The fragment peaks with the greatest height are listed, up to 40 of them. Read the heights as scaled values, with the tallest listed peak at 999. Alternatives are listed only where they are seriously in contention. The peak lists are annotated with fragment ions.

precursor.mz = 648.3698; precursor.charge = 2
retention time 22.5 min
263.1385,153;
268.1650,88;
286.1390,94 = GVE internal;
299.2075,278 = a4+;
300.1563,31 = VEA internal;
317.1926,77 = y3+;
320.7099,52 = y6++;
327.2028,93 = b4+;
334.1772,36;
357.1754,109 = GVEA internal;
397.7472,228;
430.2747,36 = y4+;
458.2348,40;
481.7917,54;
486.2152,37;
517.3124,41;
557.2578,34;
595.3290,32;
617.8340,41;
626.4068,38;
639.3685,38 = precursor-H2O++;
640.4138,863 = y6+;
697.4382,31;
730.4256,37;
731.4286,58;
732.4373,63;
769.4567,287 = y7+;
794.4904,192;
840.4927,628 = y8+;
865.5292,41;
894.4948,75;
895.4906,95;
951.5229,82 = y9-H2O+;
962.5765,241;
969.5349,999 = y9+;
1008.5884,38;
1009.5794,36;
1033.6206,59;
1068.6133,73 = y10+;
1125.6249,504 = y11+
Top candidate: AVGVEAEPLLAAR
Est. probability: 99%
Modified residues: none
Molecular formula: C57H98N16O18
Error: +0.4 ppm
Bond coverage: 8 of 12
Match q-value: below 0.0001
Residues the ladder does not order: A1-V2, P8-L9, A11-R13

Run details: Biological source: Myxococcus xanthus. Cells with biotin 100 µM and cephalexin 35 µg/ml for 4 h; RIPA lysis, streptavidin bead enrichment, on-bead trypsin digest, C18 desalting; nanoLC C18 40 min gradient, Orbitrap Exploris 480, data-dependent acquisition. Conditions of this sample: material: cells; treatment: biotin 100 µM and cephalexin 35 µg/ml; time: 4 h; medium: 1% CTT liquid medium; extract: streptavidin enrichment of biotinylated proteins, on-bead tryptic digest. Protease: trypsin. The fragmentation method was HCD, and the measurements were made on Orbitrap Exploris 480.